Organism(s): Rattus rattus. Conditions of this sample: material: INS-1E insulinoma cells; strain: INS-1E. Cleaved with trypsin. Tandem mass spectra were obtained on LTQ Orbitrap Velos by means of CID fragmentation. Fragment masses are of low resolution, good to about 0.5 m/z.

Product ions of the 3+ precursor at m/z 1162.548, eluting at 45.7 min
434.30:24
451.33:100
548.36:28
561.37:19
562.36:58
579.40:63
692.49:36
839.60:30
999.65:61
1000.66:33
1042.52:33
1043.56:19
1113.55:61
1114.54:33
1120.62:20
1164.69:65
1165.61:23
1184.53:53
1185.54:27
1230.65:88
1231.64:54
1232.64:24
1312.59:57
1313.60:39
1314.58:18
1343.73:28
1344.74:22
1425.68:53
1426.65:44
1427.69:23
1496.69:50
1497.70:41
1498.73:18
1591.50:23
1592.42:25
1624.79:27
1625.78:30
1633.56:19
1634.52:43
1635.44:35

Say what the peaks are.
451.33: y(1)
579.40: y(2)
692.49: y(3)
839.60: y(4)
999.65: y(5)
1230.65: y(7)
1343.73: y(8)
434.30: b(1)
1042.52: b(6)
1113.55: b(7)
1184.53: b(8)
1312.59: b(9)
1425.68: b(10)
1496.69: b(11)
1624.79: b(12)
561.37: y(2)-H2O
562.36: y(2)-NH3
1000.66: y(5)+i
1043.56: b(6)+i
1114.54: b(7)+i
1185.54: b(8)+i
1231.64: y(7)+i
1313.60: b(9)+i
1344.74: y(8)+i
1426.65: b(10)+i
1497.70: b(11)+i
1625.78: b(12)+i

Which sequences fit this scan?
1. [iTRAQ8plex]-EM[Oxidation]M[Oxidation]DQAAAQLAQDNC[Carbamidomethyl]ELAC[Carbamidomethyl]C[Carbamidomethyl]FIQK[iTRAQ8plex] [90%]

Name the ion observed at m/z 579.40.
The signal at m/z 579.40 is annotated y(2): the last 2 residues (QK), charge 1+.

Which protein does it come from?
CCR4-NOT transcription complex, subunit 1 (Cnot1, G3V7M0, Rattus norvegicus), residues 1486 to 1509.

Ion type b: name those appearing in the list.
b1, b6, b7, b8, b9, b10, b11 and b12.

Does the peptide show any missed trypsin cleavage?
Missed cleavages: none.